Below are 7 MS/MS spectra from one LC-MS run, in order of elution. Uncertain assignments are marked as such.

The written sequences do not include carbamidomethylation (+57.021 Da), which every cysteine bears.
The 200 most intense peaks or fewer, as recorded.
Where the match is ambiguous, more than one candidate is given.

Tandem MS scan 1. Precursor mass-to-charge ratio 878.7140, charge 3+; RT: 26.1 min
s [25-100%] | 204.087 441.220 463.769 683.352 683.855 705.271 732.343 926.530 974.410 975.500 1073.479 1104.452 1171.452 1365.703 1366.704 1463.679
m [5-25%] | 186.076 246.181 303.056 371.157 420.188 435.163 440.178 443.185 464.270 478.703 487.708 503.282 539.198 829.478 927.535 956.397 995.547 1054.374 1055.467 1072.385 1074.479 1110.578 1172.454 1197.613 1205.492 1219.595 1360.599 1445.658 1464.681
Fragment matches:
246.181 → y2 +VK
503.282 → y4 +QE
829.478 → y7 +PTK
926.530 → y8 +P
463.769 → y8^2+
1463.679 → y13
732.343 → y13^2+
539.198 → b4
1072.385 → b9
1171.452 → b10 +V
995.547 → y9-98
1110.578 → y10-98
1197.613 → y11-98
1365.703 → y13-98
1445.658 → y13-18
683.352 → y13-98^2+
441.220 → b4-98
705.271 → b6-98
974.410 → b9-98
1054.374 → b9-18
487.708 → b9-98^2+
1073.479 → b10-98
371.157 → int PASD
464.270 → y8^2+ isotope
683.855 → y13-98^2+ isotope
927.535 → y8 isotope
1074.479 → b10-98 isotope
1172.454 → b10 isotope
1366.704 → y13-98 isotope
1464.681 → y13 isotope
Hits:
* RS(ph)SQPS(ph)PTAVPASDS(ph)PPTKQEVK - possible, 55%
* RSS(ph)QPS(ph)PTAVPASDS(ph)PPTKQEVK - possible, 45%
Species: Homo sapiens

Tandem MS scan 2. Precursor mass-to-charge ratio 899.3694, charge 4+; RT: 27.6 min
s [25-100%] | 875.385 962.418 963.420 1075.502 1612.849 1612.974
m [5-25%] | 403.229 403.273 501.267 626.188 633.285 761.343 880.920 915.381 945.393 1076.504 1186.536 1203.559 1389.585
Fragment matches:
633.285 → y5
761.343 → y6 +Q
875.385 → y7 +N
962.418 → y8 +S
1075.502 → y9 +I
1203.559 → y10 +Q
915.381 → b8
1389.585 → b13
945.393 → y8-17
1186.536 → y10-17
963.420 → y8 isotope
1076.504 → y9 isotope
Hits:
* KGNENQDESQTSASS(ph)CDETEIQISNQEEAER at M+1 - unlikely, 35%
* KGNENQDESQTSAS(ph)SCDETEIQISNQEEAER at M+1 - unlikely, 20%
* KGNENQDESQTSASSCDET(ph)EIQISNQEEAER at M+1 - unlikely, 20%
* KGNENQDES(ph)QTSASSCDETEIQISNQEEAER at M+1 - unlikely, 5%

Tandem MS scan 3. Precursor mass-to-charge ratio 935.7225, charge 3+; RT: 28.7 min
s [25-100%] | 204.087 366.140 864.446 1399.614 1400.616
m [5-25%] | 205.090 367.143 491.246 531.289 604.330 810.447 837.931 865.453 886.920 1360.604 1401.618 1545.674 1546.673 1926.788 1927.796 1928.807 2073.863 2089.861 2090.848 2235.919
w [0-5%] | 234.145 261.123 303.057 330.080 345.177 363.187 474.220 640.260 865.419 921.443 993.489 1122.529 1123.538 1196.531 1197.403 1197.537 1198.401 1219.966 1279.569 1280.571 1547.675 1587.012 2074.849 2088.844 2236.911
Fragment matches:
234.145 → y2 +SK
363.187 → y3 +E
491.246 → y4 +Q
604.330 → y5 +L
864.446 → y7 +PY
993.489 → y8 +E
1122.529 → y9 +E
921.443 → b8
345.177 → y3-18
474.220 → y4-17
865.453 → y7 isotope
1123.538 → y9 isotope
Hits:
* LPQQDHTTTTDS(ph)EM(ox)EEPYLQESK at M+2 - possible, 45%
* LPQQDHTTTT(ph)DSEM(ox)EEPYLQESK at M+2 - unlikely, 20%
* LPQQDHTTT(ph)TDSEM(ox)EEPYLQESK at M+2 - unlikely, 20%
Species: Homo sapiens

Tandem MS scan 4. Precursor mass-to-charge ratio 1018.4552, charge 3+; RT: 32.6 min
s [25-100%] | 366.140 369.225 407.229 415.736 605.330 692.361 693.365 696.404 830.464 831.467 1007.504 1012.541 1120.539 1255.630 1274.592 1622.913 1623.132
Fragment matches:
407.229 → y3 +PYK
605.330 → y5 +PT
692.361 → y6 +S
1007.504 → y9 +SEV
696.404 → b6
1012.541 → b9 +STQ
1255.630 → b11 +NE
693.365 → y6 isotope
Hits:
* LREPSLSTQNEYNES(ph)SESEVSPTPYK at M+2 - possible, 55%
* LREPSLSTQNEYNESS(ph)ESEVSPTPYK at M+2 - unlikely, 30%
Species: Homo sapiens

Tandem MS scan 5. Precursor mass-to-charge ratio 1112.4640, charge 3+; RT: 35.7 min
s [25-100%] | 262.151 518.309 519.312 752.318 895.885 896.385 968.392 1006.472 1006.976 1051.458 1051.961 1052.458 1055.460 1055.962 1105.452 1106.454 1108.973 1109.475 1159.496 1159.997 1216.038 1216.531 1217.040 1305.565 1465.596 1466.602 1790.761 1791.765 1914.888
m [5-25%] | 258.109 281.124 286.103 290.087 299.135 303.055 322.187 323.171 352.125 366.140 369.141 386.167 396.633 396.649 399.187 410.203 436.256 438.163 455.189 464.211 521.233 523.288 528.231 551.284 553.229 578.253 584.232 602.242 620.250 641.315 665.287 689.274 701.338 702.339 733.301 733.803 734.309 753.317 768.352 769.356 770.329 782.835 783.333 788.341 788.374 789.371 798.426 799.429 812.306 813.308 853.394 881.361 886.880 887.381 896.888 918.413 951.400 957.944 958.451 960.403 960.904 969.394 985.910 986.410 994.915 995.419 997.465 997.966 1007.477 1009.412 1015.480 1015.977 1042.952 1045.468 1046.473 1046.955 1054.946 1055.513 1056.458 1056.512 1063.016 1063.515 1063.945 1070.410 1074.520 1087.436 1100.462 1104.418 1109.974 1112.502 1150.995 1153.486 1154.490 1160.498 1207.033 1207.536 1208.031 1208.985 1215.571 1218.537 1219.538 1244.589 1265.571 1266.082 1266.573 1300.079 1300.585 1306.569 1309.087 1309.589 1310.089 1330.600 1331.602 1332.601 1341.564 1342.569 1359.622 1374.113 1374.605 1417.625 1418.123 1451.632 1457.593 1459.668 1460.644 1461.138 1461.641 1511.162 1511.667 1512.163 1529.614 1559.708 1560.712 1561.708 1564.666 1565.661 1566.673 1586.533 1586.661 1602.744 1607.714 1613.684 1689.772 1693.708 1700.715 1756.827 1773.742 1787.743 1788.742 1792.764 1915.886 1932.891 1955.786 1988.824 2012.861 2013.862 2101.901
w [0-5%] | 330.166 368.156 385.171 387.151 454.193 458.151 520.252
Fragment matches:
262.151 → y2 +SR
464.211 → y4 +SD
521.233 → y5 +G
578.253 → y6 +G
665.287 → y7 +S
752.318 → y8 +S
881.361 → y9 +E
968.392 → y10 +S
1105.452 → y11 +H
553.229 → y11^2+
1218.537 → y12 +I
1305.565 → y13 +S
1465.596 → y14 +C
733.301 → y14^2+
1564.666 → y15 +V
782.835 → y15^2+
1693.708 → y16 +E
1790.761 → y17 +P
895.885 → y17^2+
960.403 → y18^2+ +E
620.250 → b6
1087.436 → y11-18
1773.742 → y17-17
886.880 → y17-18^2+
951.400 → y18-18^2+
1988.824 → y19-98
994.915 → y19-98^2+
2101.901 → y20-98
1051.458 → y20-98^2+
1108.973 → y21-98^2+
1159.496 → y22-98^2+
1216.038 → y23-98^2+
1265.571 → y24-98^2+
1309.087 → y25-98^2+
1457.593 → y27-17^2+
1460.644 → y28-98^2+
1511.162 → y29-98^2+
299.135 → b3-18
386.167 → b4-18
387.151 → b4-17
602.242 → b6-18
689.274 → b7-18
788.341 → b8-18
330.166 → int LTD
733.803 → y14^2+ isotope
734.309 → y14^2+ 2nd isotope
753.317 → y8 isotope
783.333 → y15^2+ isotope
887.381 → y17-18^2+ isotope
896.385 → y17^2+ isotope
896.888 → y17^2+ 2nd isotope
960.904 → y18^2+ isotope
969.394 → y10 isotope
995.419 → y19-98^2+ isotope
1051.961 → y20-98^2+ isotope
1052.458 → y20-98^2+ 2nd isotope
1106.454 → y11 isotope
1109.475 → y21-98^2+ isotope
1109.974 → y21-98^2+ 2nd isotope
1159.997 → y22-98^2+ isotope
1160.498 → y22-98^2+ 2nd isotope
1216.531 → y23-98^2+ isotope
1217.040 → y23-98^2+ 2nd isotope
1219.538 → y12 isotope
1266.082 → y24-98^2+ isotope
1266.573 → y24-98^2+ 2nd isotope
1306.569 → y13 isotope
1309.589 → y25-98^2+ isotope
1310.089 → y25-98^2+ 2nd isotope
1461.138 → y28-98^2+ isotope
1461.641 → y28-98^2+ 2nd isotope
1466.602 → y14 isotope
1511.667 → y29-98^2+ isotope
1512.163 → y29-98^2+ 2nd isotope
1565.661 → y15 isotope
1566.673 → y15 2nd isotope
1791.765 → y17 isotope
1792.764 → y17 2nd isotope
Hits:
* NTTSSESVLTDLS(ph)EPEVCSIHSESSGGSDSR at M+1 - confident, 99%
Monoisotopic mass: 3333.3828 Da
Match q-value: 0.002
Species: Homo sapiens
Residues the ladder does not order: N1-E6, S7-S13, S28-D29, S30-R31

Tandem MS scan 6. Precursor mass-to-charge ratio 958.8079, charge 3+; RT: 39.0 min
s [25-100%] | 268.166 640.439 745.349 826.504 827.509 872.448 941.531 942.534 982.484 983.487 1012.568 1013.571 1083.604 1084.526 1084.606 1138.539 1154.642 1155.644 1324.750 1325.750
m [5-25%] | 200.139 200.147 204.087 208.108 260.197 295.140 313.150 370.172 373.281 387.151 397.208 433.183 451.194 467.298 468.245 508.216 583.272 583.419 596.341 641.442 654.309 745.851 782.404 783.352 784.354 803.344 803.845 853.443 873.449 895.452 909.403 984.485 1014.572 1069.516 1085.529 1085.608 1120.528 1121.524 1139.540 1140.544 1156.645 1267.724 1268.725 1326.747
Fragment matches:
260.197 → y2 +LK
373.281 → y3 +L
583.419 → y5 +PL
640.439 → y6 +G
826.504 → y8 +GE
941.531 → y9 +D
1012.568 → y10 +A
1083.604 → y11 +A
1154.642 → y12 +A
1267.724 → y13 +L
1324.750 → y14 +G
200.139 → b2 +KA
467.298 → b5 +PAV
596.341 → b6 +E
782.404 → b8 +AD
853.443 → b9 +A
982.484 → b10 +E
1069.516 → b11 +S
803.344 → b16^2+
1138.539 → b12-98
268.166 → int PAV
295.140 → int PSQ-18
313.150 → int PSQ
370.172 → int PSQG
387.151 → int EADA
397.208 → int PAVE
468.245 → int PAVEA
583.272 → int PAVEAD
641.442 → y6 isotope
803.845 → b16^2+ isotope
827.509 → y8 isotope
942.534 → y9 isotope
983.487 → b10 isotope
984.485 → b10 2nd isotope
1013.571 → y10 isotope
1014.572 → y10 2nd isotope
1084.606 → y11 isotope
1085.608 → y11 2nd isotope
1139.540 → b12-98 isotope
1140.544 → b12-98 2nd isotope
1155.644 → y12 isotope
1156.645 → y12 2nd isotope
1268.725 → y13 isotope
1325.750 → y14 isotope
1326.747 → y14 2nd isotope
Hits:
* KAPAVEADAESS(ph)PSQGLAAADGEGPLLLK at M+2 - probable, 90%
* KAPAVEADAESSPS(ph)QGLAAADGEGPLLLK at M+2 - unlikely, 5%
Monoisotopic mass: 2871.3903 Da
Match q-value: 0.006
Species: Homo sapiens
Residues the ladder does not order: K1-A2, P3-V5, A7-D8, S12-Q15, G22-E23, P25-L26, L28-K29

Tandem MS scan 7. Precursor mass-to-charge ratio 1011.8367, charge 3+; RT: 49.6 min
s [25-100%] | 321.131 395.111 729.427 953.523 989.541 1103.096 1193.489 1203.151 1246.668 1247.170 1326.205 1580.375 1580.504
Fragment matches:
729.427 → y7
953.523 → y18^2+
1103.096 → y21^2+ +EVA
1203.151 → y23^2+ +SL
1246.668 → y24^2+ +S
1247.170 → y24^2+ isotope
Hits:
* SS(ph)QSASSLEVAGPGREPLELEVAVEALAR at M+1 - unlikely, 25%
* SSQS(ph)ASSLEVAGPGREPLELEVAVEALAR at M+1 - unlikely, 15%
* S(ph)SQSASSLEVAGPGREPLELEVAVEALAR at M+1 - unlikely, 15%

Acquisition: Organism: Homo sapiens. The sample: strain: U2OS; material: cells; genotype: stable HA-RelA expression; treatment: vehicle (DMSO); dose: 0.1% DMSO; time: 120 min; medium: DMEM with 10% FBS; extract: anti-HA RelA immunoprecipitation, TiO2 phosphopeptide enrichment. Enzyme: trypsin. Instrument: Q Exactive HF, HCD.